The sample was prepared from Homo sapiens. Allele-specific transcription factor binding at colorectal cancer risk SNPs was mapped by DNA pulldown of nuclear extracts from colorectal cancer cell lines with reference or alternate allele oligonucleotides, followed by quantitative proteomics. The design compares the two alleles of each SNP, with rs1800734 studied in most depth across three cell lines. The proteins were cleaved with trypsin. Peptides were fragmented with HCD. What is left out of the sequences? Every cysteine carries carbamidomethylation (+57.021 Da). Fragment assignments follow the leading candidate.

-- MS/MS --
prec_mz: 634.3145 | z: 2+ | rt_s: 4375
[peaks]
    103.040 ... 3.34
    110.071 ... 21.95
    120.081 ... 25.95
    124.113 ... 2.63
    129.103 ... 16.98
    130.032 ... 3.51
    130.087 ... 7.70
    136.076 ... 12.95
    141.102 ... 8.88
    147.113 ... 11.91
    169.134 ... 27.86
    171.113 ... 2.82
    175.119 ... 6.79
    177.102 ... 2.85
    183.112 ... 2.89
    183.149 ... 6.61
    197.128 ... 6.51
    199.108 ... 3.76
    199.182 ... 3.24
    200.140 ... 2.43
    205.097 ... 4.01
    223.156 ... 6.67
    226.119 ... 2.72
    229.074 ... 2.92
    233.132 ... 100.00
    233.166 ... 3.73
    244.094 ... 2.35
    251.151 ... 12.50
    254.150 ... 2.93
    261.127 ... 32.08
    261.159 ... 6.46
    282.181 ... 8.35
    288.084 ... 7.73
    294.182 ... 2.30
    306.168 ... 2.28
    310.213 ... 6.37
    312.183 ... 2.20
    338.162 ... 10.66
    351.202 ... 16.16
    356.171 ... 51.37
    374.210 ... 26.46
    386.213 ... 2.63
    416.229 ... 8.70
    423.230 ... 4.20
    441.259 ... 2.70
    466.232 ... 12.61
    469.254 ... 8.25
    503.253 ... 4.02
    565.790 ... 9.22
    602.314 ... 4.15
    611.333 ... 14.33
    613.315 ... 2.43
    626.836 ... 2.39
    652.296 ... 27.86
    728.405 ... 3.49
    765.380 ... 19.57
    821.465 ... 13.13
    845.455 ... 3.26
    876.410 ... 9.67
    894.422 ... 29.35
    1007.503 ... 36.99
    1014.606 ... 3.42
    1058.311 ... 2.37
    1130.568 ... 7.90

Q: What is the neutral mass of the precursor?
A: The value is 1266.614 Da, the product of (m/z − 1.00728) and 2.

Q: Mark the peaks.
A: 233.13 a2, 1007.50 y9, 261.13 b2, 894.42 y8, 652.30 y6, 374.21 b3, 120.08 immonium F, 765.38 y7, 129.10 y1-H2O, 351.20 y3, 466.23 y4, 147.11 y1, 876.41 y8-H2O, 130.09 y1-NH3, 197.13 b2-CH4SO, 310.21 b3-CH4SO, 602.31 precursor-CH4SO 2+, 503.25 b4, 205.10 internal GF, 177.10 internal GF-CO, 171.11 internal LG, 294.18 y2

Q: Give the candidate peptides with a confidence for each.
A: M(+15.99)ILELGEDGFK, probability 0.99